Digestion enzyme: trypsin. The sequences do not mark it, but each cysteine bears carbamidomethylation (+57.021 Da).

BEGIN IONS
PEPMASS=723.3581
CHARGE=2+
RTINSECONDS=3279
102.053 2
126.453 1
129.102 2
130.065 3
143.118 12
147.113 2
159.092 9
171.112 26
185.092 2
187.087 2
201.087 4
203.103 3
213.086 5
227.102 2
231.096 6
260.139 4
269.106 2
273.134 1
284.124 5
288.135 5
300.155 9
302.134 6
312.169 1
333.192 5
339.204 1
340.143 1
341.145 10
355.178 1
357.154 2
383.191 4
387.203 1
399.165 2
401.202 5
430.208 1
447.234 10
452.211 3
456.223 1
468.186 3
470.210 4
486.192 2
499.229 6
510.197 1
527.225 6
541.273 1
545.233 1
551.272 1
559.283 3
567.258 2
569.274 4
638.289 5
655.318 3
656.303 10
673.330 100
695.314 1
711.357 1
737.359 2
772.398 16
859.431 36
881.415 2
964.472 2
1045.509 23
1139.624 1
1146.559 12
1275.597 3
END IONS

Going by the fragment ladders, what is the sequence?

The 2+ precursor ion, m/z 723.3581, has neutral mass 1444.702 Da.

The y ladder begins at 19.018 (water plus a proton) and is read from the C-terminus:
y1 147.113: +128.095 = K
y2 333.192: +186.079 = W
y3 447.234: +114.042 = N
y5 673.330: +226.096 = perhaps E + P (order unknown)
y6 772.398: +99.068 = V
y7 859.431: +87.033 = S
y8 1045.509: +186.078 = W
y9 1146.559: +101.050 = T
y10 1275.597: +129.038 = E
The whole peptide (MH+) lies 170.11 above the last y ion, matching perhaps A + V, or G + L/I (order unknown)

Stepping through the b ions from the N-terminus, beginning from a proton (1.007):
b2 171.112: +170.105 = perhaps A + V, or G + L/I (order unknown)
b3 300.155: +129.043 = E
b4 401.202: +101.047 = T

Combined: (170.105 Da)ETWSV(226.096 Da)NWK. These steps give only the mass of each gap.

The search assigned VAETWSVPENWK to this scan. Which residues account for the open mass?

170.105 Da is VA, whose residues add up to 170.106.
226.096 Da is PE, whose residues add up to 226.095.
Its calculated mass is 1444.699 Da, and the precursor gives 1444.702.

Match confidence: very high
What each peak is: {"y1-H2O": 129.102, "a2": 143.118, "y1": 147.113, "imm W": 159.092, "b2": 171.112, "int AE": 201.087, "int ET-CO": 203.103, "int ET-H2O": 213.086, "int PE": 227.102, "int ET": 231.096, "int TW-CO": 260.139, "int AET-H2O": 284.124, "int TW": 288.135, "b3": 300.155, "int AET": 302.134, "y2": 333.192, "int PEN": 341.145, "b4-H2O": 383.191, "b4": 401.202, "y3-NH3": 430.208, "y3": 447.234, "int PENW": 527.225, "b5-H2O": 569.274, "y5-H2O": 655.318, "b6-H2O": 656.303, "y5": 673.330, "y6": 772.398, "y7": 859.431, "y8": 1045.509, "y9": 1146.559, "y10": 1275.597}